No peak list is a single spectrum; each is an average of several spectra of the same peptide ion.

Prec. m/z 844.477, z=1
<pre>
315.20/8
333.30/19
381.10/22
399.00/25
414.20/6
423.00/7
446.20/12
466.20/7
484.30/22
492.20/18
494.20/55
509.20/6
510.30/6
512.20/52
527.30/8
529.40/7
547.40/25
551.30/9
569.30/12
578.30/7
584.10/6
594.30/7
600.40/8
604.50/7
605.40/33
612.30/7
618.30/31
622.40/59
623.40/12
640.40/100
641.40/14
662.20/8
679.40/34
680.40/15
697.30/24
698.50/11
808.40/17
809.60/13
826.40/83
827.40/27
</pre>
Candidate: IIATLQGE [high, 99%]
Molecular formula: C37H65N9O13
Monoisotopic mass: 843.4702 Da
Intensity explained: 68%
Source protein: UPF0047 protein YjbQ (yjbQ, P0AF48)
Organism: Escherichia coli
Stretches of unproven order: none
Fragment ions:
315.20: y3-H2O
381.10: b4-H2O
446.20: y4
484.30: a5
494.20: b5-H2O
512.20: b5
547.40: y5
600.40: y6-H2O
618.30: y6
622.40: b6-H2O
623.40: b6-H2O isotope
640.40: b6
641.40: b6 isotope
679.40: b7-H2O
680.40: b7-H2O isotope
697.30: b7
826.40: parent-H2O

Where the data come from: The analysed material came from Escherichia coli. How were the ions fragmented? By CID. MS2 resolution: low (0.5 m/z tolerance).